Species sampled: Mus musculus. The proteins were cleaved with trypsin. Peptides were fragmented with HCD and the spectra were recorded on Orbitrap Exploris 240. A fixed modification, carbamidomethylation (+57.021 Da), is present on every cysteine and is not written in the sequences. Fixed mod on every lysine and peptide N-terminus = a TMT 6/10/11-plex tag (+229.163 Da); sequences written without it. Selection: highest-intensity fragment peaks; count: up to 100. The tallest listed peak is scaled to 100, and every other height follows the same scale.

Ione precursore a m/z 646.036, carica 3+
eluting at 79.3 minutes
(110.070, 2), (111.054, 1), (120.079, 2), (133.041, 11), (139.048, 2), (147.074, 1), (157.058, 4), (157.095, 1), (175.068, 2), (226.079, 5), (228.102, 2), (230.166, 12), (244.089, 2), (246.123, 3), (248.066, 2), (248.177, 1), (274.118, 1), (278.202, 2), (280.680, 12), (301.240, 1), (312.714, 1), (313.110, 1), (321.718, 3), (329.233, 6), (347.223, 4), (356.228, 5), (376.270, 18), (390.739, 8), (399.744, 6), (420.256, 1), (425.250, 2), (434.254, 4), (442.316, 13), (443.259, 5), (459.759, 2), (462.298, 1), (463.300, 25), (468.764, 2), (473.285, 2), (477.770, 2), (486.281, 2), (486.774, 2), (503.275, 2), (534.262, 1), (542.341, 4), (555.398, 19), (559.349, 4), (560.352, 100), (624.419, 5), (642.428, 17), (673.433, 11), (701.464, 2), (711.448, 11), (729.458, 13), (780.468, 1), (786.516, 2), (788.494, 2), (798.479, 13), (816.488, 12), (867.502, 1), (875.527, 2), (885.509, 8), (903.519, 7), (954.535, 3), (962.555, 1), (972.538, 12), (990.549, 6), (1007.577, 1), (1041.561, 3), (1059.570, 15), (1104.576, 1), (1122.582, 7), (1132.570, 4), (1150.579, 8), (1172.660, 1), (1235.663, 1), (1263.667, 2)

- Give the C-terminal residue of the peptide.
  K = lysine.

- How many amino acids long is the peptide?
  Peptide length = 14 residues.

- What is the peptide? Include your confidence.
  1) VILSSSSSCLLPSK (prob. 0.99)

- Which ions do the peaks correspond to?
  560.352: y3+; 463.300: y2+; 555.398: b3+; 376.270: y1+; 642.428: b4+; 729.458: b5+; 798.479: b6-H2O+; 442.316: b2+; 972.538: b8-H2O+; 280.680: y3++; 816.488: b6+; 230.166: intact tag; 673.433: y4+; 711.448: b5-H2O+; 133.041: C(cam) immonium; 885.509: b7-H2O+; 1150.579: b9+; 1122.582: a9+; 903.519: b7+; 329.233: b1+; 990.549: b8+; 624.419: b4-H2O+; 1132.570: b9-H2O+; 157.058: int. SS-H2O; 542.341: y3-H2O+; 246.123: int. CL-CO; 175.068: int. SS; 1263.667: b10+; 248.066: int. SC; 786.516: y5+; 701.464: a5+; 788.494: a6+; 875.527: a7+; 1235.663: a10+; 147.074: int. SS-CO; 274.118: int. CL; 301.240: a1+; 962.555: a8+